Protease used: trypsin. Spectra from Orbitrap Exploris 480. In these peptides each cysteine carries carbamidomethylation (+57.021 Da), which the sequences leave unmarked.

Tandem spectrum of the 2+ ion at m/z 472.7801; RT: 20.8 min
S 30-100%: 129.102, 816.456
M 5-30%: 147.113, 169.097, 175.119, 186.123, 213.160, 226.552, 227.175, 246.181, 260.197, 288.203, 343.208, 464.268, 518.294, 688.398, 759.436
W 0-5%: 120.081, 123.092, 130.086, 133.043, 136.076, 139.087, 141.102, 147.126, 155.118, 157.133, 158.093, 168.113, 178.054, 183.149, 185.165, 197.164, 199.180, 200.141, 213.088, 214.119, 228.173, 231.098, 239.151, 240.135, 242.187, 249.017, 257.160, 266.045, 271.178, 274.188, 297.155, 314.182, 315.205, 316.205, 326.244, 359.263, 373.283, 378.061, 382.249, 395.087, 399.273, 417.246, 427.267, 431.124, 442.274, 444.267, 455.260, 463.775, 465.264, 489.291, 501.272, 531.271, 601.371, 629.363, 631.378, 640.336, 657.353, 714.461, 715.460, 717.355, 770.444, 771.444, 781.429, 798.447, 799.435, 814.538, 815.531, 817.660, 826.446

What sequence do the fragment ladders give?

The uncharged mass of the precursor at m/z 472.7801 (2+) is 943.546 Da.

y-ion ladder, read starting at the C-terminus, from H2O plus a proton (19.018):
y1 175.119: +156.101 = R
y2 288.203: +113.084 = L/I
y3 417.246: +129.043 = E
y4 518.294: +101.048 = T
y5 631.378: +113.084 = L/I
y6 688.398: +57.020 = G
y7 759.436: +71.038 = A
y8 816.456: +57.020 = G
MH+ exceeds the last y ion by 128.10, corresponding to K

From a start of one proton (1.007), the b ions read from the N-terminal end:
b2 186.123: +185.116 = a gap that could be G + K
b3 257.160: +71.037 = A
b4 314.182: +57.022 = G
b5 427.267: +113.085 = L/I
b7 657.353: +230.086 = a gap that could be E + T
b8 770.444: +113.091 = L/I
The last b ion falls 156.10 short of MH+ minus water, which corresponds to R

matched_peptide = KGAGITELR; calculated_mass = 943.545 Da. Note that the steps do not separate L from I.

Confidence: 99%
Interpreted peaks: 175.119 y_1+ | 288.203 y_2+ | 417.246 y_3+ | 518.294 y_4+ | 631.378 y_5+ | 688.398 y_6+ | 759.436 y_7+ | 816.456 y_8+ | 186.123 b_2+ | 257.160 b_3+ | 314.182 b_4+ | 427.267 b_5+ | 657.353 b_7+ | 770.444 b_8+ | 158.093 y_1-NH3+ | 271.178 y_2-NH3+ | 501.272 y_4-NH3+ | 798.447 y_8-H2O+ | 799.435 y_8-NH3+ | 168.113 b_2-H2O+ | 169.097 b_2-NH3+ | 239.151 b_3-H2O+ | 240.135 b_3-NH3+ | 297.155 b_4-NH3+ | 640.336 b_7-NH3+ | 399.273 a_5+ | 629.363 a_7+ | 463.775 precursor-H2O++ | 464.268 precursor-NH3++ | 213.088 internal-TE-H2O | 231.098 internal-TE